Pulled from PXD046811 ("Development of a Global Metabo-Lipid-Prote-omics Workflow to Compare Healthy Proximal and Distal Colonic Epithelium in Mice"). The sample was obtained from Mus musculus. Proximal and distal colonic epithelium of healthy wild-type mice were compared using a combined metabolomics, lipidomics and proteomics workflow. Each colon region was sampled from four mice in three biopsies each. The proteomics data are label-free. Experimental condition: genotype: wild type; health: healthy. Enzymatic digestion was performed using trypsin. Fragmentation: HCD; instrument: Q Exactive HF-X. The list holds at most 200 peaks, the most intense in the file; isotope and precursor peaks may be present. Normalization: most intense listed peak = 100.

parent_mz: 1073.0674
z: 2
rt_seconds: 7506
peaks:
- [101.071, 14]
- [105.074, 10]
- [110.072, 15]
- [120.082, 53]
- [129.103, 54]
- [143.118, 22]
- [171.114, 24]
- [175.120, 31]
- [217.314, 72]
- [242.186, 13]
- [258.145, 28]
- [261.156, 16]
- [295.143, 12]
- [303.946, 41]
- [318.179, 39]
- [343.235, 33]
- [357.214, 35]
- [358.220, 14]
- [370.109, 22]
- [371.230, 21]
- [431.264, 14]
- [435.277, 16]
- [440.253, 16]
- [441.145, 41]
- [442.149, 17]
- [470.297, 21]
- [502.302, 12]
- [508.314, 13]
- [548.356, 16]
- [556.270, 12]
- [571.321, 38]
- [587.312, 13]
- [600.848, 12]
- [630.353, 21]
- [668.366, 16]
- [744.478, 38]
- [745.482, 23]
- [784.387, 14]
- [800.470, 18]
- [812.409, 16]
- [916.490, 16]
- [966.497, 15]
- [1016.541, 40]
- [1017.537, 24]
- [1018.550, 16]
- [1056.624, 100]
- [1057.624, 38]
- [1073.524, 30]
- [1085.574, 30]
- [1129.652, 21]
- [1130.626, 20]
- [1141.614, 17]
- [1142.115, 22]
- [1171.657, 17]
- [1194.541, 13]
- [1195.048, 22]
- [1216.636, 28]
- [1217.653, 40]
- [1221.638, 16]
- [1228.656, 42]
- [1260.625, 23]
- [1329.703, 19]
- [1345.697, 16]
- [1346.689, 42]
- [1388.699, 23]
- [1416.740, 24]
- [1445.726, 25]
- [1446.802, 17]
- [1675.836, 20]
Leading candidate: no confident match